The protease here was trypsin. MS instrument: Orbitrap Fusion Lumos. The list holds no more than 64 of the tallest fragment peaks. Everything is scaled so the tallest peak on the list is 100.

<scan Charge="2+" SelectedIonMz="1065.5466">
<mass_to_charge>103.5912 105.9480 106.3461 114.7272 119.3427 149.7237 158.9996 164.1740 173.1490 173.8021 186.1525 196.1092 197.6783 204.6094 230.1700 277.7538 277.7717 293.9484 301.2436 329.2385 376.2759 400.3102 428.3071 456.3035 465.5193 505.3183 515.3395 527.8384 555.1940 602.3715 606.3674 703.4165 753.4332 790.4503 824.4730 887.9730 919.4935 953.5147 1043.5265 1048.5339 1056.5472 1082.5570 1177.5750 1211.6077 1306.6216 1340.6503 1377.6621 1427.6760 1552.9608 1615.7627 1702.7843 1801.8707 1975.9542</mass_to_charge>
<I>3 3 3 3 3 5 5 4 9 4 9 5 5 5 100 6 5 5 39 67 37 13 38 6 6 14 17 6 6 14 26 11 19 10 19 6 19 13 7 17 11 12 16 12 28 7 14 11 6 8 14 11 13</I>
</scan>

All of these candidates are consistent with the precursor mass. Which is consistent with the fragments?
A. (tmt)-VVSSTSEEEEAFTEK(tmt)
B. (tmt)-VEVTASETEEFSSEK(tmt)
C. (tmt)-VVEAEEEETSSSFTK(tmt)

A, namely (tmt)-VVSSTSEEEEAFTEK(tmt).

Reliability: 99%
Labelled peaks:
* 230.1700 = tag ion
* 329.2385 = b1
* 301.2436 = a1
* 428.3071 = b2
* 376.2759 = y1
* 1306.6216 = b10
* 606.3674 = y3
* 753.4332 = y4
* 824.4730 = y5
* 919.4935 = b7
* 515.3395 = b3
* 1048.5339 = b8
* 1177.5750 = b9
* 1377.6621 = b11
* 1702.7843 = y13
* 602.3715 = b4
* 505.3183 = y2
* 953.5147 = y6
* 400.3102 = a2
* 1082.5570 = y7
* 1211.6077 = y8
* 703.4165 = b5
* 1427.6760 = y10
* 1056.5472 = parent-H2O++
* 790.4503 = b6
* 1615.7627 = y12
* 1340.6503 = y9